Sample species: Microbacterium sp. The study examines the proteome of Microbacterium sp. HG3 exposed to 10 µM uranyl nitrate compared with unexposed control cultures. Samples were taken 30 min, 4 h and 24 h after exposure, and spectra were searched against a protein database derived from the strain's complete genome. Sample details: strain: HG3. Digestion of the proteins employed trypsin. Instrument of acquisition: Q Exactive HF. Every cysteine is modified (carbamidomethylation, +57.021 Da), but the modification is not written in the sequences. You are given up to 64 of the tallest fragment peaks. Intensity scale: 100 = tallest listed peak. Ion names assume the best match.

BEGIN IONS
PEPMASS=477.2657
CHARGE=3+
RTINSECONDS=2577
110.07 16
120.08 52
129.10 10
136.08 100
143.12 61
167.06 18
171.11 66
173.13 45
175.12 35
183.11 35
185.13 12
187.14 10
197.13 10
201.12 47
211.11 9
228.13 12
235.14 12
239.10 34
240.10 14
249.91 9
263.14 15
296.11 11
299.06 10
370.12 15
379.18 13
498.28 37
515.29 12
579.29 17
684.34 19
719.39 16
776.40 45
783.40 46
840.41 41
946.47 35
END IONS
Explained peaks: 110.07 [immonium H] | 136.08 [immonium Y] | 143.12 [a2] | 171.11 [b2] | 173.13 [internal TV-CO] | 175.12 [y1] | 183.11 [internal TV-H2O] | 185.13 [internal AL] | 201.12 [internal TV] | 235.14 [internal VY-CO] | 263.14 [internal VY] | 498.28 [y4] | 684.34 [y6] | 783.40 [y7] | 946.47 [y8]
Leading candidate: VALTVYVADHSVR
Certainty: 0.99
Calculated mass: 1428.7725 Da
Error: +1.9 ppm
Bonds covered: 6 of 12
Another precursor seems to contribute: IGGFSLGM[Oxidation]R [z=2] - 228.13 [b3] | 379.18 [y3] | 579.29 [y5] | 840.41 [y8]